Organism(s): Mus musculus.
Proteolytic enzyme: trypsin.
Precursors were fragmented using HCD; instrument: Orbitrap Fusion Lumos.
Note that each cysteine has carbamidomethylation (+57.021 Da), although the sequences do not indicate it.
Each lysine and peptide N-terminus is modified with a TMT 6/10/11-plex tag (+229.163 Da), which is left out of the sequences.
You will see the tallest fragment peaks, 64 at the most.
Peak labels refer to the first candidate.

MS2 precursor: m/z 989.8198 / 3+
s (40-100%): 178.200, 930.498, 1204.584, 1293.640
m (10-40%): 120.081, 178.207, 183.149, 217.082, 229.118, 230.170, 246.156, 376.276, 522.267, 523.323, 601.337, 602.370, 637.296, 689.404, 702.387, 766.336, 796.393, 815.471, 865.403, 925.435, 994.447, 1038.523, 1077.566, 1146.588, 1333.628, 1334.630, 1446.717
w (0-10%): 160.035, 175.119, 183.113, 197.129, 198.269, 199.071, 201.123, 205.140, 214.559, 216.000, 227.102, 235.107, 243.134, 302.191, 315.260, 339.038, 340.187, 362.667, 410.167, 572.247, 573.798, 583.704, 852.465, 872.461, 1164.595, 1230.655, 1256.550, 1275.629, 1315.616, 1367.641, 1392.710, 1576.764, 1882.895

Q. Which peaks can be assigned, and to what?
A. 175.119 (y1), 246.156 (y2), 522.267 (y4), 637.296 (y5), 766.336 (y6), 865.403 (y7), 994.447 (y8), 1204.584 (y10), 1333.628 (y11), 1446.717 (y12), 601.337 (b3), 702.387 (b4), 815.471 (b5), 930.498 (b6), 1077.566 (b7), 1164.595 (b8), 1293.640 (b9), 1392.710 (b10), 1315.616 (y11-H2O), 1146.588 (b8-H2O), 1275.629 (b9-H2O), 315.260 (a1), 199.071 (internal SE-H2O), 201.123 (internal LD-CO), 217.082 (internal SE), 227.102 (internal EP), 229.118 (internal LD), 235.107 (internal FS), 243.134 (internal EL), 340.187 (internal LEP), 120.081 (F immonium), 230.170 (intact tag)

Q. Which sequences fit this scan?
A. LEETLDFSEVELEPIEVEDFEAR
Probability: 99%

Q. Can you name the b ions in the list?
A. b3, b4, b5, b6, b7, b8, b9 and b10.